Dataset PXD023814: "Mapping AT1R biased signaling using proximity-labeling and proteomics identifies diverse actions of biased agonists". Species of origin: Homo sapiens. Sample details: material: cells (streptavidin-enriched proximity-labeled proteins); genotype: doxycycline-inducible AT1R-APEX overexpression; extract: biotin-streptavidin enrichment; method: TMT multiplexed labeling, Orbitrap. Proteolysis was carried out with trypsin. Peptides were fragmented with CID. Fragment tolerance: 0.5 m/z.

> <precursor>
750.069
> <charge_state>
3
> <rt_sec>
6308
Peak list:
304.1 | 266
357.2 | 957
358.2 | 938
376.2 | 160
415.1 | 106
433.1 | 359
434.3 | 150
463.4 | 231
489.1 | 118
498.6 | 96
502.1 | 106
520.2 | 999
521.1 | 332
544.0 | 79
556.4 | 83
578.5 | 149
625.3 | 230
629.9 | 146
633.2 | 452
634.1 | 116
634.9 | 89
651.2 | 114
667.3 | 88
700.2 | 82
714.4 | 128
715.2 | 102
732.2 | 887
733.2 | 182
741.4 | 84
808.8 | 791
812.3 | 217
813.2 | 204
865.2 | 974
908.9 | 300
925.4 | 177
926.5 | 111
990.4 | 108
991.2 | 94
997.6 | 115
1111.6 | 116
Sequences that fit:
1. [+229.1629]-LLNEIIADFDEIISEER (0.99)
PTMs: a TMT 6/10/11-plex tag on the N-terminus; Monoisotopic mass: 2247.1837 Da; Intensity explained: 54%; Backbone bonds with an ion: 8 of 16; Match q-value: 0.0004; Organism: Homo sapiens; Order not shown by the fragments: L1-I5, A7-D8, D10-I12, E16-R17
Interpreted peaks: y2+ 304.1, y3-H2O+ 415.1, y3+ 433.1, b6++ 463.4, y4-H2O+ 502.1, y4+ 520.2, y4+ isotope 521.1, b8++ 556.4, b9++ 629.9, y5+ 633.2, y5+ isotope 634.1, b12++ 808.8, b5+ 812.3, b13++ 865.2, b14++ 908.9, b6+ 925.4, b6+ isotope 926.5, y8+ 990.4, b8+ 1111.6